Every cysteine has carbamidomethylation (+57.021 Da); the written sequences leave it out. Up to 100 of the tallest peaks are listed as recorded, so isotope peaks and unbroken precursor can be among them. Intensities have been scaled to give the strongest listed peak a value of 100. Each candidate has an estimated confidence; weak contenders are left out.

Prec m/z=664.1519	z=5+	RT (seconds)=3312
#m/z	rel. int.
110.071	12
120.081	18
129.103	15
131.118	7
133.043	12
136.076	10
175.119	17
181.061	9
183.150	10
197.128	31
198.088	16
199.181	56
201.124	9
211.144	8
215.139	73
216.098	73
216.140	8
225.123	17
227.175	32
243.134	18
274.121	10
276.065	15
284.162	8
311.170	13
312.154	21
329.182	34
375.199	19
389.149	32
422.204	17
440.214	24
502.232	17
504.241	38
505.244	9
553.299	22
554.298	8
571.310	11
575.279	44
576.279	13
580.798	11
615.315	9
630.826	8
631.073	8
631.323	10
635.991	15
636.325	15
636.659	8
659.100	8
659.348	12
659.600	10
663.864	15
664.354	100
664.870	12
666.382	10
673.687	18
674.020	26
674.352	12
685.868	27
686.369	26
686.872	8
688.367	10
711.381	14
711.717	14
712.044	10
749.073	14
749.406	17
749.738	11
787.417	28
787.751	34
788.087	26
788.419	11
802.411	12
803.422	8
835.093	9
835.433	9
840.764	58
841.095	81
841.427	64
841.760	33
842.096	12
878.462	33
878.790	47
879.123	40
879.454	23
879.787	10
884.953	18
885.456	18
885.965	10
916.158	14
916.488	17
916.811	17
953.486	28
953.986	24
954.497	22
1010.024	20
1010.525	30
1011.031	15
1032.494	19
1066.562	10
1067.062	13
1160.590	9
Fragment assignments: 110.07 (imm. H), 120.08 (imm. F), 133.04 (imm. C(cam)), 175.12 (y1), 183.15 (internal PI-CO), 198.09 (internal SQ-H2O), 199.18 (internal LL-CO), 201.12 (internal LS), 211.14 (internal PI), 215.14 (a2), 216.10 (internal SQ), 216.14 (a2 isotope), 225.12 (b2-H2O), 227.18 (internal LL), 243.13 (b2), 274.12 (internal LC), 276.07 (internal CD), 311.17 (internal LSQ-H2O), 312.15 (b3-H2O), 329.18 (internal LSQ), 375.20 (y3), 389.15 (internal LCD), 440.21 (b4-H2O), 502.23 (internal LLCD), 504.24 (y4), 505.24 (y4 isotope), 553.30 (b5-H2O), 554.30 (b5-H2O isotope), 571.31 (b5), 575.28 (y5), 576.28 (y5 isotope), 580.80 (y10^2), 635.99 (y16^3), 636.33 (y16^3 isotope), 636.66 (y16^3 2nd isotope), 666.38 (b6-H2O), 673.69 (y17^3), 674.02 (y17^3 isotope), 674.35 (y17^3 2nd isotope), 685.87 (y12^2), 686.37 (y12^2 isotope), 686.87 (y12^2 2nd isotope), 688.37 (y6), 711.38 (y18^3), 711.72 (y18^3 isotope), 749.07 (y19^3), 749.41 (y19^3 isotope), 749.74 (y19^3 2nd isotope), 787.42 (y20^3), 787.75 (y20^3 isotope), 788.09 (y20^3 2nd isotope), 788.42 (y20^3 3rd isotope), 802.41 (y7), 840.76 (y21^3), 841.10 (y21^3 isotope), 841.43 (y21^3 2nd isotope), 841.76 (y21^3 3rd isotope), 878.46 (y22^3), 878.79 (y22^3 isotope), 879.12 (y22^3 2nd isotope), 879.45 (y22^3 3rd isotope), 884.95 (y15^2), 885.46 (y15^2 isotope), 885.97 (y15^2 2nd isotope), 916.16 (y23^3), 916.49 (y23^3 isotope), 953.49 (y16^2), 953.99 (y16^2 isotope), 1010.02 (y17^2), 1010.53 (y17^2 isotope), 1011.03 (y17^2 2nd isotope), 1032.49 (y9), 1066.56 (y18^2), 1067.06 (y18^2 isotope), 1160.59 (y10)
Likeliest peptide: ELSQLLLCDLILHFNHPIKTENLAEAER
Confidence: confident
Alternative assignments: none in contention
Calculated mass: 3315.7285 Da | Explained intensity: 81% | Cleavages seen: 19 of 27 | Order not shown by the fragments: E1-L2, S3-L5, F14-H16, P17-I18, T20-E21, A26-E27

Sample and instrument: Sample conditions: run type: standard. The method of fragmentation was HCD. Material: synthetic peptides.